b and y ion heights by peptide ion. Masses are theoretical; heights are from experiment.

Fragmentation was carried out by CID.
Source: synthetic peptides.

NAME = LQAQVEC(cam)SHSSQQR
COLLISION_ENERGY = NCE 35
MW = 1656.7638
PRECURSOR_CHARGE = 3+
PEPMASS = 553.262
242.1499 = 8 (b2)
313.1870 = 2 (b3)
495.2145 = 3 (y8 2+)
559.7358 = 2 (y9 2+)
605.3002 = 2 (y5)
609.2700 = 9 (y10 2+)
673.2993 = 9 (y11 2+)
708.8179 = 100 (y12 2+)
772.8472 = 3 (y13 2+)
//

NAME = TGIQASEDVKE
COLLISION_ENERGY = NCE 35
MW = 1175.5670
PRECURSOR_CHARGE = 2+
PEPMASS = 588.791
272.1605 = 29 (b3)
276.1554 = 62 (y2)
310.1503 = 4 (y5 2+)
353.6663 = 2 (y6 2+)
375.2238 = 31 (y3)
389.1849 = 6 (y7 2+)
400.2191 = 30 (b4)
453.2142 = 29 (y8 2+)
471.2562 = 29 (b5)
490.2508 = 28 (y4)
509.7562 = 88 (y9 2+)
515.2642 = 95 (b10 2+)
538.2669 = 10 (y10 2+)
558.2882 = 18 (b6)
619.2933 = 22 (y5)
687.3308 = 13 (b7)
706.3254 = 100 (y6)
777.3625 = 98 (y7)
802.3577 = 49 (b8)
901.4261 = 91 (b9)
905.4211 = 83 (y8)
1018.5051 = 5 (y9)
1029.5211 = 15 (b10)
//

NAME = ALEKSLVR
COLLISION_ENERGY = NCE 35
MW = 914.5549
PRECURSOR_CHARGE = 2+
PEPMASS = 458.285
175.1190 = 14 (y1)
185.1284 = 26 (b2)
274.1874 = 9 (y2)
301.7029 = 9 (y5 2+)
314.1711 = 7 (b3)
366.2242 = 29 (y6 2+)
371.2289 = 3 (b7 2+)
387.2714 = 17 (y3)
422.7662 = 35 (y7 2+)
442.2660 = 4 (b4)
474.3035 = 100 (y4)
529.2980 = 4 (b5)
602.3984 = 72 (y5)
642.3821 = 3 (b6)
731.4410 = 69 (y6)
741.4505 = 9 (b7)
//

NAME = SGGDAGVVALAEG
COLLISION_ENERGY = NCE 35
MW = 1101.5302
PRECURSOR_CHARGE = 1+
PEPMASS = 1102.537
544.2361 = 7 (b7)
559.3086 = 5 (y6)
643.3046 = 16 (b8)
714.3417 = 17 (b9)
786.4356 = 3 (y9)
827.4258 = 56 (b10)
898.4629 = 72 (b11)
958.4840 = 3 (y11)
1015.5055 = 2 (y12)
1027.5055 = 100 (b12)
//

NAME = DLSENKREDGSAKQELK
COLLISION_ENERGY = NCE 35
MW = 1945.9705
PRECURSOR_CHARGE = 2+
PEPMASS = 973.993
389.2395 = 3 (y3)
517.2980 = 7 (y4)
559.2358 = 1 (b5)
572.7651 = 1 (b10 2+)
645.3930 = 7 (y5)
694.8782 = 3 (y12 2+)
715.8472 = 9 (b13 2+)
716.4301 = 6 (y6)
751.8997 = 13 (y13 2+)
779.8764 = 9 (b14 2+)
803.4622 = 1 (y7)
816.4210 = 2 (y14 2+)
843.4319 = 31 (b7)
844.3977 = 65 (b15 2+)
859.9370 = 9 (y15 2+)
860.4836 = 81 (y8)
900.9398 = 95 (b16 2+)
916.4791 = 88 (y16 2+)
1087.5015 = 100 (b9)
1104.5531 = 4 (y10)
1144.5229 = 5 (b10)
1231.5549 = 2 (b11)
1260.6543 = 8 (y11)
1302.5920 = 9 (b12)
1388.7493 = 2 (y12)
1430.6870 = 14 (b13)
1502.7921 = 2 (y13)
1558.7456 = 5 (b14)
//

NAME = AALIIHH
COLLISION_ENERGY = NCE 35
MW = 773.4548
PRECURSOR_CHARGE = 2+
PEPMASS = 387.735
143.0815 = 10 (b2)
156.0768 = 12 (y1)
256.1656 = 32 (b3)
293.1357 = 5 (y2)
316.6976 = 100 (y5 2+)
352.2161 = 19 (y6 2+)
369.2496 = 19 (b4)
406.2197 = 58 (y3)
482.3337 = 3 (b5)
519.3038 = 55 (y4)
619.3926 = 11 (b6)
632.3879 = 36 (y5)
703.4250 = 1 (y6)
//

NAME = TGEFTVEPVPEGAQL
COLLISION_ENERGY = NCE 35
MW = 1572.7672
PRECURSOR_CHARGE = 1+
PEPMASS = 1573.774
614.3144 = 100 (y6)
635.3035 = 2 (b6)
713.3828 = 2 (y7)
764.3461 = 5 (b7)
810.4356 = 79 (y8)
861.3989 = 3 (b8)
939.4782 = 59 (y9)
960.4673 = 60 (b9)
1038.5466 = 7 (y10)
1057.5200 = 2 (b10)
1139.5942 = 9 (y11)
1186.5626 = 20 (b11)
1243.5841 = 6 (b12)
1286.6627 = 9 (y12)
1314.6212 = 31 (b13)
1415.7053 = 3 (y13)
1442.6798 = 39 (b14)
//

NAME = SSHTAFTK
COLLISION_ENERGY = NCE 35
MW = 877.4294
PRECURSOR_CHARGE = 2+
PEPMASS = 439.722
147.1128 = 6 (y1)
175.0713 = 3 (b2)
248.1605 = 4 (y2)
312.1302 = 6 (b3)
352.6899 = 100 (y6 2+)
395.2289 = 4 (y3)
396.2060 = 12 (y7 2+)
413.1779 = 21 (b4)
466.2660 = 9 (y4)
484.2150 = 2 (b5)
567.3137 = 22 (y5)
631.2834 = 8 (b6)
704.3726 = 8 (y6)
732.3311 = 6 (b7)
//

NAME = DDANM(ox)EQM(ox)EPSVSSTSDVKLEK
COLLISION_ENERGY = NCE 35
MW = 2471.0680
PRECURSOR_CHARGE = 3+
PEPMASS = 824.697
302.0983 = 2 (b3)
389.2395 = 4 (y3)
409.7346 = 2 (y7 2+)
416.1412 = 5 (b4)
460.2584 = 4 (y8 2+)
503.7744 = 7 (y9 2+)
517.3344 = 8 (y4)
547.2904 = 34 (y10 2+)
563.1766 = 15 (b5)
616.4028 = 9 (y5)
688.8670 = 100 (y13 2+)
692.2192 = 12 (b6)
731.4298 = 16 (y6)
753.3883 = 40 (y14 2+)
818.4618 = 4 (y7)
826.9060 = 2 (y15 2+)
890.9353 = 47 (y16 2+)
919.5095 = 9 (y8)
955.4566 = 89 (y17 2+)
967.3132 = 7 (b8)
1006.5415 = 11 (y9)
1028.9742 = 66 (y18 2+)
1042.4252 = 1 (b19 2+)
1085.9957 = 37 (y19 2+)
1093.5735 = 19 (y10)
1096.3557 = 12 (b9)
1098.9672 = 2 (b20 2+)
1121.5143 = 10 (y20 2+)
1163.4885 = 5 (b21 2+)
1192.6420 = 2 (y11)
1193.4086 = 1 (b10)
1279.6740 = 2 (y12)
1280.4406 = 2 (b11)
1376.7268 = 3 (y13)
1379.5090 = 4 (b12)
//

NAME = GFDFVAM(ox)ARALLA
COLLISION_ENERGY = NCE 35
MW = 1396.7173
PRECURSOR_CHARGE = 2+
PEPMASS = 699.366
203.1390 = 2 (y2)
387.2602 = 2 (y4)
467.1925 = 1 (b4)
539.8075 = 2 (y10 2+)
541.7581 = 4 (b10 2+)
543.3613 = 7 (y5)
566.2609 = 7 (b5)
597.3210 = 3 (y11 2+)
598.3000 = 48 (b11 2+)
614.3984 = 7 (y6)
637.2980 = 4 (b6)
654.8421 = 100 (b12 2+)
670.8552 = 7 (y12 2+)
761.4338 = 4 (y7)
784.3334 = 5 (b7)
832.4709 = 12 (y8)
855.3705 = 5 (b8)
931.5394 = 3 (y9)
1011.4717 = 9 (b9)
1078.6078 = 1 (y10)
1082.5088 = 8 (b10)
1195.5929 = 33 (b11)
//

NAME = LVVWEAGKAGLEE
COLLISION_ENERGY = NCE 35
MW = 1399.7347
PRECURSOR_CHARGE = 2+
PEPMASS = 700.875
213.1598 = 11 (b2)
277.1030 = 26 (y2)
312.2282 = 17 (b3)
387.7032 = 4 (y8 2+)
390.1871 = 10 (y3)
447.2086 = 13 (y4)
452.2245 = 1 (y9 2+)
498.3075 = 22 (b4)
506.2847 = 3 (b10 2+)
518.2457 = 31 (y5)
545.2642 = 19 (y10 2+)
562.8268 = 26 (b11 2+)
594.7984 = 58 (y11 2+)
627.3501 = 100 (b5)
644.3326 = 2 (y12 2+)
646.3406 = 26 (y6)
703.3621 = 2 (y7)
755.4086 = 21 (b7)
774.3992 = 90 (y8)
883.5036 = 40 (b8)
903.4418 = 73 (y9)
954.5407 = 36 (b9)
1011.5622 = 33 (b10)
1089.5211 = 74 (y10)
1124.6462 = 78 (b11)
1188.5895 = 32 (y11)
1253.6888 = 18 (b12)
//